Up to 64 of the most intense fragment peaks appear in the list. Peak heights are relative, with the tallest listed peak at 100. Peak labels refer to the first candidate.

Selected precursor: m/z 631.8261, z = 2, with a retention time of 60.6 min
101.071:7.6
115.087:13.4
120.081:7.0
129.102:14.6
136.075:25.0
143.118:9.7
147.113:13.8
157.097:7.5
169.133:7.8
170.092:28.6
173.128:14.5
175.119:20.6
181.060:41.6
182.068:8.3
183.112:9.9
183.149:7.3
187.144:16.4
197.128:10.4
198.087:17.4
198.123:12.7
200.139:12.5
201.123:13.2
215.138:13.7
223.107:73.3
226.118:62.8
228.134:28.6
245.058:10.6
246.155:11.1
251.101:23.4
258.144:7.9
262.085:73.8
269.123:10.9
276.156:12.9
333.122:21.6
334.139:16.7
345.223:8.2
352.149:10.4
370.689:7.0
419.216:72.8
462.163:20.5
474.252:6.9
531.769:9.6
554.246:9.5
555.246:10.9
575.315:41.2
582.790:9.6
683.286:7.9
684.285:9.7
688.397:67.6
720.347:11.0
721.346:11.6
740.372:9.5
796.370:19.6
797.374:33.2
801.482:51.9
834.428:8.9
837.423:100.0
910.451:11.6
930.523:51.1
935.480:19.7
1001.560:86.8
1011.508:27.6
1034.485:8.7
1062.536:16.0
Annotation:
175.119	y1 +R
246.155	y2 +A
345.223	y3 +V
575.315	y5 +TE
688.397	y6 +I
801.482	y7 +I
930.523	y8 +E
1001.560	y9 +A
262.085	b2 +NM[Oxidation]
333.122	b3 +A
462.163	b4 +E
198.087	b2-CH4SO
245.058	b2-NH3
269.123	b3-CH4SO
ID: NM[Oxidation]AEIITEVAR
Certainty: very strong, 99%
Also possible: nothing close
PTMs: oxidation on M2 | Molecular formula: C52H91N15O19S | Calculated mass: 1261.6336 Da | Precursor mass error: +3.2 ppm | Share of listed intensity explained: 34% | Measured neutral mass: 1261.638 Da | Order taken from the database: N1-M2, T7-E8
Probably mixed in: SYTIIEYDEK/2 at m/z 630.80, with y1 147.113, b2 251.101, y2 276.156, b3 352.149, y4 554.246, y5 683.286, y6 796.370

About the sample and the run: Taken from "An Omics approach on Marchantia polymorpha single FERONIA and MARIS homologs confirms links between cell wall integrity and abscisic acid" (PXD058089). Taxon: Marchantia polymorpha. Conditions of this sample: run type: fraction series; material: thallus with rhizoids; pooled conditions: Tak-1, Tak-2, Mpfer-1, Mpmri-1; extract: strong cation exchange fractionation; fraction: SCX fraction 5. The protease used was trypsin. The spectra come from Q Exactive Plus, and fragmentation was by HCD.